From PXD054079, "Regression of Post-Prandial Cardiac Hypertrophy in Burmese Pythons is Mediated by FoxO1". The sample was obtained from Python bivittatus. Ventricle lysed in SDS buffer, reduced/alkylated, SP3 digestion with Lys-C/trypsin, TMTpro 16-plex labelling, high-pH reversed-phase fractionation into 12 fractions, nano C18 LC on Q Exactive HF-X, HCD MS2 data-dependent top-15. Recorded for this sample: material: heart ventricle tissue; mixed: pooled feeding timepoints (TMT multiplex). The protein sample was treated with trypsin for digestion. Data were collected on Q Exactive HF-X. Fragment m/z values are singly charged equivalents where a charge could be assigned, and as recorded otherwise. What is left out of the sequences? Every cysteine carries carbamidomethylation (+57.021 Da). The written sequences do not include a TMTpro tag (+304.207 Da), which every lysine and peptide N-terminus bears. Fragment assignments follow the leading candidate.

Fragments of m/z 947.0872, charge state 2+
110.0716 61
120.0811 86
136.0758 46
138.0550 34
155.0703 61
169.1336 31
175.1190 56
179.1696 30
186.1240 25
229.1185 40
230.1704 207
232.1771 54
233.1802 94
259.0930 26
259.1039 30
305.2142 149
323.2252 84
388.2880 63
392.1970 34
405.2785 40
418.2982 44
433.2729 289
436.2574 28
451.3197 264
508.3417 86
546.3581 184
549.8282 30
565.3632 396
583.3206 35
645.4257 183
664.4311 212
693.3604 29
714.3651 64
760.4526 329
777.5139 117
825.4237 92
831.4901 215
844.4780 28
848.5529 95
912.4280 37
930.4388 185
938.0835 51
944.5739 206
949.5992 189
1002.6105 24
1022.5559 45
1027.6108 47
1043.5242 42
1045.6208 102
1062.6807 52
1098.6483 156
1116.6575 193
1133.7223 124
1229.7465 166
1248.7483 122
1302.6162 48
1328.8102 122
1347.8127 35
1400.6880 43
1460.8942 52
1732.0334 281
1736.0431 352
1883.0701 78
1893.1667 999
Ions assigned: 305.2142 is intact tag; 405.2785 is a1; 433.2729 is b1; 451.3197 is y1; 508.3417 is y2; 546.3581 is b2; 565.3632 is y3; 645.4257 is b3; 664.4311 is y4; 760.4526 is b4; 777.5139 is y5; 831.4901 is b5; 848.5529 is y6; 938.0835 is p-H2O(2+); 944.5739 is b6; 949.5992 is y7; 1027.6108 is b7-H2O; 1045.6208 is b7; 1062.6807 is y8; 1098.6483 is b8-H2O; 1116.6575 is b8; 1133.7223 is y9; 1229.7465 is b9; 1248.7483 is y10; 1328.8102 is b10; 1347.8127 is y11; 1460.8942 is y12; 1893.1667 is p
Interpretation: QLVDALTALVGGK (99%)
Mods: only the fixed ones
Calculated monoisotopic mass: 1892.1592 Da
Error: +0.3 ppm
Share of listed intensity explained: 67%
Bond coverage: 12 of 12
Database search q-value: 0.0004
From protein: U3 small nucleolar RNA-associated protein 14 homolog A (UTP14A, A0A9F5IKW9)
Location: 36-48
Taxon: Python bivittatus